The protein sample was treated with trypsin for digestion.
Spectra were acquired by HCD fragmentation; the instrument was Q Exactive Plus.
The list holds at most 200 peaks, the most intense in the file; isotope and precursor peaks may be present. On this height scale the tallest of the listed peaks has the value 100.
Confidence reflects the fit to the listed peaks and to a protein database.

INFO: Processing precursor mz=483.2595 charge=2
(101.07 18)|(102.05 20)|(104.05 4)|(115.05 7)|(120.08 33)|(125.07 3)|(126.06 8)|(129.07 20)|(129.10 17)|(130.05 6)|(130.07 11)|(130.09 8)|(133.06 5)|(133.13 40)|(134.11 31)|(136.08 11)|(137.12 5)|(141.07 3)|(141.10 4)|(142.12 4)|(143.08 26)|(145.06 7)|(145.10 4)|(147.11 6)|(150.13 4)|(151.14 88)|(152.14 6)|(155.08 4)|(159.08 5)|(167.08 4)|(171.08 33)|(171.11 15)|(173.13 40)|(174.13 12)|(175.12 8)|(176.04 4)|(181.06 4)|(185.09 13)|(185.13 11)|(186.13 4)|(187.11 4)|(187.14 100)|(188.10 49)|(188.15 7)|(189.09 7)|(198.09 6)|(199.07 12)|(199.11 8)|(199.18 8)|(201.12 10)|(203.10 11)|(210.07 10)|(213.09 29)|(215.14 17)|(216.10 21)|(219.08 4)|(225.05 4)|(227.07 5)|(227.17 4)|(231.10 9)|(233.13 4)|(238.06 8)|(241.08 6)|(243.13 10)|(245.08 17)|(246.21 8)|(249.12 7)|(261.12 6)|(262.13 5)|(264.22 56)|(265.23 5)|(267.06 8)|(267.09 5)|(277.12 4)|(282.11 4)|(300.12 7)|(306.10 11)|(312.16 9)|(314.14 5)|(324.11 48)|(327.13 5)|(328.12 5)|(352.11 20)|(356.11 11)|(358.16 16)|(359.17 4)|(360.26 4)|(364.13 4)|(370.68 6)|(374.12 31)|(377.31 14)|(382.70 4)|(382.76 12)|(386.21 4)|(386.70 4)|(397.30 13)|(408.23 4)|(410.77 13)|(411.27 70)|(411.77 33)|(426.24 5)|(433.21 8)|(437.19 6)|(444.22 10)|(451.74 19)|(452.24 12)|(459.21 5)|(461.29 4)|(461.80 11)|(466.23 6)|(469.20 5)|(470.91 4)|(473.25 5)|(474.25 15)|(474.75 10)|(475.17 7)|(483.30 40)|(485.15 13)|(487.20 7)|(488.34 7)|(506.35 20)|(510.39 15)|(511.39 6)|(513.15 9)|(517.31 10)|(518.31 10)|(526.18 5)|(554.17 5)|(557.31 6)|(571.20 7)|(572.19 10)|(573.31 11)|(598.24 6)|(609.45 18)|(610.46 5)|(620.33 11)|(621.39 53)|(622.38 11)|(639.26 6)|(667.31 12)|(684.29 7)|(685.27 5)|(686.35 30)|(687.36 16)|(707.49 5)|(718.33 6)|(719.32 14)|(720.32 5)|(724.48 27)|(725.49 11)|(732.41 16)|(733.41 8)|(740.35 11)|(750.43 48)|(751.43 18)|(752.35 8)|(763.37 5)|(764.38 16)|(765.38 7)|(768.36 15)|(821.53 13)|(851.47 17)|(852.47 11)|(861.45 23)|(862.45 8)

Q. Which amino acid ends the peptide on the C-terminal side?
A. Lysine, symbol K.

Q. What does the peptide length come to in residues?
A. 8 residues long.

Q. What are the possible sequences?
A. NTEDEILK[+4.0251] (prob. 0.99)

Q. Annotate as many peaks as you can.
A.
* 102.05 = immonium E
* 133.13 = y1-H2O
* 134.11 = y1-NH3
* 151.14 = y1
* 152.14 = y1 13C
* 188.10 = a2
* 198.09 = b2-H2O
* 199.07 = b2-NH3
* 216.10 = b2
* 246.21 = y2-H2O
* 264.22 = y2
* 265.23 = y2 13C
* 327.13 = b3-H2O
* 328.12 = b3-NH3
* 356.11 = int(EDE-H2O)
* 358.16 = int(DEI)
* 359.17 = int(DEI) 13C
* 374.12 = int(EDE)
* 377.31 = y3
* 426.24 = y7++
* 474.25 = precursor-H2O++
* 474.75 = precursor-H2O++ 13C
* 475.17 = int(TEDE)
* 487.20 = int(EDEI)
* 488.34 = y4-H2O
* 506.35 = y4
* 571.20 = b5-H2O
* 572.19 = b5-NH3
* 621.39 = y5
* 684.29 = b6-H2O
* 685.27 = b6-NH3
* 732.41 = y6-H2O
* 733.41 = y6-H2O 13C
* 750.43 = y6
* 751.43 = y6 13C
* 851.47 = y7
* 852.47 = y7 13C

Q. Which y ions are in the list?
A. y1, y2, y3, y4, y5, y6 and y7.

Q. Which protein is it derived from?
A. Cell division cycle 5-like protein (CDC5L, Q99459), residues 13 to 20.

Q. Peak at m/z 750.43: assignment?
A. The ion y6 accounts for m/z 750.43: the last 6 residues (EDEILK), charge 1+.

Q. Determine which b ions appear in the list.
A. b2.